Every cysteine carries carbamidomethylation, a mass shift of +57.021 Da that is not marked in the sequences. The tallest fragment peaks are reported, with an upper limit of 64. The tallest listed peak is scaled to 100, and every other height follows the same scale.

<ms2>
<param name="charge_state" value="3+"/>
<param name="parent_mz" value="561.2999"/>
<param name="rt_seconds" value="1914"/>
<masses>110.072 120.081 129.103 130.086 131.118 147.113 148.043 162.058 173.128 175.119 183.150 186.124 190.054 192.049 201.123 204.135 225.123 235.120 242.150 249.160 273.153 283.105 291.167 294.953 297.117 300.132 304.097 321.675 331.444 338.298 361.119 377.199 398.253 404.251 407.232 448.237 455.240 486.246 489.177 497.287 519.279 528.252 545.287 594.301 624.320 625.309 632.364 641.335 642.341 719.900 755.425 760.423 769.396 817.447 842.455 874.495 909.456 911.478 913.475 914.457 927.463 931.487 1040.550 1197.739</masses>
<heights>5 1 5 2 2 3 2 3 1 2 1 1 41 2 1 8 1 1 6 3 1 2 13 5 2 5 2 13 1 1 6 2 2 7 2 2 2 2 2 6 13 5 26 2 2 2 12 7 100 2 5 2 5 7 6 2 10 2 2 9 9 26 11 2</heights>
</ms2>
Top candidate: GALRQDQASLPPAMAR
Certainty: confident, 99%
PTMs: none
Molecular formula: C70H120N24O22S
Interpreted peaks: {"642.341": "y6", "545.287": "y5", "321.675": "y6^2+", "1040.550": "b10", "909.456": "b9-18", "927.463": "b9", "641.335": "b6", "842.455": "y8", "242.150": "b3", "769.396": "b7", "755.425": "y7", "528.252": "internal RQDQ", "448.237": "y4", "175.119": "y1", "398.253": "b4", "625.309": "y6-17", "624.320": "b6-17", "377.199": "y3", "173.128": "internal SL-28", "201.123": "internal SL"}

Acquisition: Species sampled: Homo sapiens. Fragmented using HCD.